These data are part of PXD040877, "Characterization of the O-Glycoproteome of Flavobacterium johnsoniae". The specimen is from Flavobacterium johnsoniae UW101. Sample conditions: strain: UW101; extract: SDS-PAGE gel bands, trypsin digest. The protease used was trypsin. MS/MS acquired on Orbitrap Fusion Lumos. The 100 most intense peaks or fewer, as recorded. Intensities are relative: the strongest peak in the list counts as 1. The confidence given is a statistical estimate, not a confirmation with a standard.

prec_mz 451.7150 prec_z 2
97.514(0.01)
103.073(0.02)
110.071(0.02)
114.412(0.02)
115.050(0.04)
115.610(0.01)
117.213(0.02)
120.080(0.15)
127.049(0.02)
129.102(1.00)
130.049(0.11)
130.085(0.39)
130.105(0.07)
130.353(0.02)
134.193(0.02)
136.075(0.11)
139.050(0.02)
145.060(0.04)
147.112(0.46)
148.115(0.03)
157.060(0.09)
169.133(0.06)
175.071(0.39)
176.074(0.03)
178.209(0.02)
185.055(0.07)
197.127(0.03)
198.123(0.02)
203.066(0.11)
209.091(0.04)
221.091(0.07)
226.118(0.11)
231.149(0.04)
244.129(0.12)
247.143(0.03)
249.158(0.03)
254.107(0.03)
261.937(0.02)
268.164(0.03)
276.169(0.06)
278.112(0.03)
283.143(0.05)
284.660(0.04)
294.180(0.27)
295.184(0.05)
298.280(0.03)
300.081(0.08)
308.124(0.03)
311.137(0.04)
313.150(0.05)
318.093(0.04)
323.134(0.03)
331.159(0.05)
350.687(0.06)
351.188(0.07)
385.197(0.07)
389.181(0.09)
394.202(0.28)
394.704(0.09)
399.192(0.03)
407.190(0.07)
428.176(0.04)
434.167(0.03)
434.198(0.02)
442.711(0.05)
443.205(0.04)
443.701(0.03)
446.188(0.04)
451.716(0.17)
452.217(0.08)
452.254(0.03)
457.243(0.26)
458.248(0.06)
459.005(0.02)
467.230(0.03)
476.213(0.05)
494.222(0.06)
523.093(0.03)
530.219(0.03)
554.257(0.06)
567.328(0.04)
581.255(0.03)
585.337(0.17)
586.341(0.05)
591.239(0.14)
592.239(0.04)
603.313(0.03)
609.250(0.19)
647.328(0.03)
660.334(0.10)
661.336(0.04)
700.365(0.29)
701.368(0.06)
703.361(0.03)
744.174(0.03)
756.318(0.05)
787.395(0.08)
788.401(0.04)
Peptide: DSDKYFK 0.99
Mods: none
Monoisotopic mass: 901.4181 Da
Precursor error: -3.0 ppm
Intensity explained: 77%
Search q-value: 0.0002
Species: Flavobacterium johnsoniae
Observed mass: 901.415 Da
Order taken from the database: none
Fragment assignments: 120.080 [Imm-F], 129.102 [y(1)-H2O], 130.085 [y(1)-NH3], 130.105 [y(1)-H2O isotope], 136.075 [Imm-Y], 147.112 [y(1)], 148.115 [y(1) isotope], 175.071 [a(2)], 176.074 [a(2) isotope], 185.055 [b(2)-H2O], 203.066 [b(2)], 244.129 [internal DK], 276.169 [y(2)-H2O], 283.143 [internal YF-CO], 284.660 [y(4)-NH3^2], 294.180 [y(2)], 295.184 [y(2) isotope], 300.081 [b(3)-H2O], 311.137 [internal YF], 313.150 [internal SDK-H2O], 318.093 [b(3)], 331.159 [internal SDK], 350.687 [y(5)^2], 385.197 [y(6)-H2O^2], 394.202 [y(6)^2], 394.704 [y(6)^2 isotope], 407.190 [internal DKY], 428.176 [b(4)-H2O], 442.711 [p-H2O^2], 443.205 [p-NH3^2], 446.188 [b(4)], 451.716 [p^2], 452.217 [p^2 isotope], 457.243 [y(3)], 458.248 [y(3) isotope], 494.222 [internal SDKY], 554.257 [internal DKYF], 567.328 [y(4)-H2O], 581.255 [a(5)], 585.337 [y(4)], 586.341 [y(4) isotope], 591.239 [b(5)-H2O], 592.239 [b(5)-H2O isotope], 609.250 [b(5)], 700.365 [y(5)], 701.368 [y(5) isotope], 756.318 [b(6)], 787.395 [y(6)], 788.401 [y(6) isotope]